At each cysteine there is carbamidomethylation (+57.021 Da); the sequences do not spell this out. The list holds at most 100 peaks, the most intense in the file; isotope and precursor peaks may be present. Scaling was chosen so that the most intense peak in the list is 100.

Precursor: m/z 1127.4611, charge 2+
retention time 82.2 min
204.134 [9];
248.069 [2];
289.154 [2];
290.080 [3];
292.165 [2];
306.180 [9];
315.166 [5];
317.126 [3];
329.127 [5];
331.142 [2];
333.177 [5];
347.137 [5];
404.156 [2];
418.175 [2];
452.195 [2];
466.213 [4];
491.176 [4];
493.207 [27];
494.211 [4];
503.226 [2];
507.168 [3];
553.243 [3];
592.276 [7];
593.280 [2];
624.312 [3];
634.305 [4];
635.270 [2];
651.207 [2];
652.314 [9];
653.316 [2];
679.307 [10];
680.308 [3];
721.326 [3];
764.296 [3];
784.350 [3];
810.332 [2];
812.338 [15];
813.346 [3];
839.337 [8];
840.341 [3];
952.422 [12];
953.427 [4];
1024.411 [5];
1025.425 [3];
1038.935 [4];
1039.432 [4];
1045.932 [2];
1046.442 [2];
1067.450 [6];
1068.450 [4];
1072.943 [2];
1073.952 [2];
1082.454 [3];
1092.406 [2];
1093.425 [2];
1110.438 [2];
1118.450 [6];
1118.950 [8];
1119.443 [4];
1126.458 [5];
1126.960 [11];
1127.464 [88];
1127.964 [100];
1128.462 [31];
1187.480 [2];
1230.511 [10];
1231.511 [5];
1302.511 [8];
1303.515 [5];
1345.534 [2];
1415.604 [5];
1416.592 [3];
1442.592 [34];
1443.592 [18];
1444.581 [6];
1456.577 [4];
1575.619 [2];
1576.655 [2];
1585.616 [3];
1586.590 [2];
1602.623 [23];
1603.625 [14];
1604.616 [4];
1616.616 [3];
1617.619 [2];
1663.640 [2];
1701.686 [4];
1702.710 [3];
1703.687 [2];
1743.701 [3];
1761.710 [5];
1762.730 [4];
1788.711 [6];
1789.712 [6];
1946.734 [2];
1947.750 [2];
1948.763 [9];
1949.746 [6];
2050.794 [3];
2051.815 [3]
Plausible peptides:
* YK(+14.02)CSVCPDYDLCSVCEGK 90%
Mods: methylation on K2 | Elemental formula: C93H144N24O33S4 | Precursor mass error: -5.9 ppm | Matched intensity: 84% | Cleavages seen: 16 of 17 | Organism: Homo sapiens
Annotation:
* 204.13 = y2
* 333.18 = y3
* 493.21 = y4
* 592.28 = y5
* 679.31 = y6
* 839.34 = y7
* 952.42 = y8
* 1067.45 = y9
* 1230.51 = y10
* 1345.53 = y11
* 1442.59 = y12
* 1602.62 = y13
* 1701.69 = y14
* 1788.71 = y15
* 1948.76 = y16
* 1045.93 = y17++
* 306.18 = b2
* 466.21 = b3
* 553.24 = b4
* 652.31 = b5
* 812.34 = b6
* 1024.41 = b8
* 1187.48 = b9
* 1302.51 = b10
* 1415.60 = b11
* 1575.62 = b12
* 1761.71 = b14
* 2050.79 = b16
* 315.17 = y3-H2O
* 289.15 = b2-NH3
* 634.31 = b5-H2O
* 1743.70 = b14-H2O
* 624.31 = a5
* 784.35 = a6
* 1118.45 = prec-H2O++
* 1127.46 = prec++
* 248.07 = internal CS
* 290.08 = internal CE
* 329.13 = internal CSV-H2O
* 347.14 = internal CSV
* 491.18 = internal PDYD
* 507.17 = internal CSVC
* 764.30 = internal PDYDLC
* 494.21 = y4 iso1
* 593.28 = y5 iso1
* 653.32 = b5 iso1
* 680.31 = y6 iso1
* 813.35 = b6 iso1
* 840.34 = y7 iso1
* 953.43 = y8 iso1
* 1046.44 = y17++ iso1
* 1068.45 = y9 iso1
* 1118.95 = prec-H2O++ iso1
* 1119.44 = prec-H2O++ iso2
* 1127.96 = prec++ iso1
* 1128.46 = prec++ iso2
* 1231.51 = y10 iso1
* 1303.52 = b10 iso1
* 1443.59 = y12 iso1
* 1603.63 = y13 iso1
* 1604.62 = y13 iso2
* 1789.71 = y15 iso1

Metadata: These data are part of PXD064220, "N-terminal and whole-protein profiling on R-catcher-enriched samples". Sample from Homo sapiens. Experimental condition: material: cell line lysate, R-catcher-enriched proteins; treatment: R-catcher pull-down (N-terminal arginylation binder); extract: whole-protein tryptic digest, high-pH RPLC fractionated; fraction: high-pH fraction 08. Digestion was done with trypsin. Instrument: Q Exactive (fragmentation by HCD).